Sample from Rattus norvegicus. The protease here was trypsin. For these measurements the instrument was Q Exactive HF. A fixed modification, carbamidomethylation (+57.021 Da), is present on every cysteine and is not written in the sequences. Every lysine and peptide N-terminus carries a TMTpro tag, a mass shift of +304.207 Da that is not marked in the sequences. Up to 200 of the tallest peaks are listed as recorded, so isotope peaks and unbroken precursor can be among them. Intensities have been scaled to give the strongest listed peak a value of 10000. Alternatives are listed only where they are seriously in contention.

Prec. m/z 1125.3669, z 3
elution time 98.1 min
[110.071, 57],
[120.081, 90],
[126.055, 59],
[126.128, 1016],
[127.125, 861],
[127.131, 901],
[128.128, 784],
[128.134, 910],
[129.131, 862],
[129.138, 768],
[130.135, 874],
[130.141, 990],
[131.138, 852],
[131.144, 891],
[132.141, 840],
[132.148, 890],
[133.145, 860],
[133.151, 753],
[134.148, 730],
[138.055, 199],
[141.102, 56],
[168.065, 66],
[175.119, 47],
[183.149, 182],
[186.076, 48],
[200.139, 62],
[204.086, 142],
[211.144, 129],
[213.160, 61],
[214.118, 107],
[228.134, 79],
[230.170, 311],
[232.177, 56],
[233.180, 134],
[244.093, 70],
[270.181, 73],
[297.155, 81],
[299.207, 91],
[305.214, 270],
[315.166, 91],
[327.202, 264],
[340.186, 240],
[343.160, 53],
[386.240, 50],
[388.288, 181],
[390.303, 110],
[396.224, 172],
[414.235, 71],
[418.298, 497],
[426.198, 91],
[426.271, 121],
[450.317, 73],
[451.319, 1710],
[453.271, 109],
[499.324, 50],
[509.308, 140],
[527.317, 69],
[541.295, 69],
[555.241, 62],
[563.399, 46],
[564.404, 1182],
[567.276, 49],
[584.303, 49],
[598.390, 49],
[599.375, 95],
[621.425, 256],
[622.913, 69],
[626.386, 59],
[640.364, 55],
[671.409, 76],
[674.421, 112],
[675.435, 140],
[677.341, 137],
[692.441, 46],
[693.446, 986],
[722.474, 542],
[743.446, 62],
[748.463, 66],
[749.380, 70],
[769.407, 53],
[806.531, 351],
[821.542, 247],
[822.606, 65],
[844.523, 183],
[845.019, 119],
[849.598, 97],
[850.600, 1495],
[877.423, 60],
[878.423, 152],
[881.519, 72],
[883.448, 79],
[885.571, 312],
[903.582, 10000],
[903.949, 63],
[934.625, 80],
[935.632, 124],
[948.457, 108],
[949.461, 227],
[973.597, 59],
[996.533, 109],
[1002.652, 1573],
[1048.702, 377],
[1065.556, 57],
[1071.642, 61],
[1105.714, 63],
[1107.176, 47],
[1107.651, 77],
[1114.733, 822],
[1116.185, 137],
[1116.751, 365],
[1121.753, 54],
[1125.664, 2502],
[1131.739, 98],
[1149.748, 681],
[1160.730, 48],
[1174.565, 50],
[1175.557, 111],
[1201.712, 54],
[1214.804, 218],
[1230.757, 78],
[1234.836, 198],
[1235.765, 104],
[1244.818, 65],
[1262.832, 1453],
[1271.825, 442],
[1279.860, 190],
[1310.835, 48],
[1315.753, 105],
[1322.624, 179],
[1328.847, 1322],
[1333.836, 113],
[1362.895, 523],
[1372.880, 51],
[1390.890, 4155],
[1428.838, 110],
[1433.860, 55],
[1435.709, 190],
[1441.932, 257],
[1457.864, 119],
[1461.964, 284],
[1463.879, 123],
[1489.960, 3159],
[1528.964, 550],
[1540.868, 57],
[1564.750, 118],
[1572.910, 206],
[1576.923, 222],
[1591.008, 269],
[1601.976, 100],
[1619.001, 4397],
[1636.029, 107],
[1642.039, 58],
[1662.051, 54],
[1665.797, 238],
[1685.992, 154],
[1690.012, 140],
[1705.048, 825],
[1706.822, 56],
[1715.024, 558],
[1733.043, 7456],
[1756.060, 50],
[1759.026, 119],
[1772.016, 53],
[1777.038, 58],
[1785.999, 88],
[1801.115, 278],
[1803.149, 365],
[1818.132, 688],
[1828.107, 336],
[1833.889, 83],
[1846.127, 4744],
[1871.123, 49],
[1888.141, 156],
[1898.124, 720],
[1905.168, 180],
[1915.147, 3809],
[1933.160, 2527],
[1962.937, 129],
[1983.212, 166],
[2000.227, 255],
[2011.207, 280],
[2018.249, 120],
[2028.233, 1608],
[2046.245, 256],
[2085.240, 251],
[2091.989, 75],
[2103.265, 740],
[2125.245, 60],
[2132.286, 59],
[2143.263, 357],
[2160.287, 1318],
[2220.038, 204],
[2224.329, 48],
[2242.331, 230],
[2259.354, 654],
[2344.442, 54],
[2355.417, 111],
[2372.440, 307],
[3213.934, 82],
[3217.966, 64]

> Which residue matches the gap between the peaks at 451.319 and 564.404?
The gap equals 113.085 and corresponds to leucine or isoleucine (L/I), which has a residue mass of 113.084.

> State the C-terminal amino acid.
Lysine [K].

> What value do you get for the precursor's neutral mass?
Using (m/z − 1.00728) × 3, the mass is 3373.079 Da.

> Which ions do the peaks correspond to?
451.319 (y1), 564.404 (y2), 693.446 (y3), 806.531 (y4), 903.582 (y5), 1002.652 (y6), 1214.804 (y8), 1271.825 (y9), 1328.847 (y10), 1441.932 (y11), 1528.964 (y12), 1642.039 (y13), 418.298 (b1), 850.600 (b2), 1048.702 (b4), 1149.748 (b5), 1262.832 (b6), 1390.890 (b7), 1489.960 (b8), 1619.001 (b9), 1733.043 (b10), 1846.127 (b11), 1933.160 (b12), 2046.245 (b13), 2103.265 (b14), 2160.287 (b15), 2259.354 (b16), 2372.440 (b17), 675.435 (y3-H2O), 885.571 (y5-H2O), 1310.835 (y10-H2O), 1131.739 (b5-H2O), 1244.818 (b6-H2O), 622.913 (b6-H2O++), 1372.880 (b7-H2O), 1601.976 (b9-NH3), 1715.024 (b10-H2O), 1828.107 (b11-H2O), 1915.147 (b12-H2O), 2028.233 (b13-H2O), 2085.240 (b14-H2O), 2143.263 (b15-NH3), 1071.642 (b15-H2O++), 2242.331 (b16-NH3), 2355.417 (b17-NH3), 390.303 (a1), 822.606 (a2), 1121.753 (a5), 1234.836 (a6), 1362.895 (a7), 1461.964 (a8), 1591.008 (a9), 1705.048 (a10), 1818.132 (a11), 1905.168 (a12), 2018.249 (a13), 2132.286 (a15), 2344.442 (a17), 183.149 (int. PL-CO), 200.139 (int. QV-CO), 211.144 (int. PL), 213.160 (int. VL), 214.118 (int. GGV), 228.134 (int. QV), 244.093 (int. EN), 270.181 (int. GVL), 297.155 (int. NIS-H2O), 315.166 (int. NIS), 327.202 (int. IGGV), 340.186 (int. PLE), 343.160 (int. VEN), 453.271 (int. PLEL), 541.295 (int. PTTLQ), 640.364 (int. PTTLQV), 305.214 (whole tag), 126.128 (reporter), 127.125 (reporter), 127.131 (reporter), 128.128 (reporter), 128.134 (reporter), 129.131 (reporter), 129.138 (reporter), 130.135 (reporter), 130.141 (reporter), 131.138 (reporter), 131.144 (reporter), 132.141 (reporter), 132.148 (reporter), 133.145 (reporter), 133.151 (reporter), 134.148 (reporter)

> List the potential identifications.
IKPTTLQVENISIGGVLVPLELK
Estimated confidence: confident, 99%

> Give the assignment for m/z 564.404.
m/z 564.404: y2, the last 2 residues (LK), charge 1+.

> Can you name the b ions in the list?
b1, b2, b4, b5, b6, b7, b8, b9, b10, b11, b12, b13, b14, b15, b16 and b17.

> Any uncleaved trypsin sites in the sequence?
No missed sites.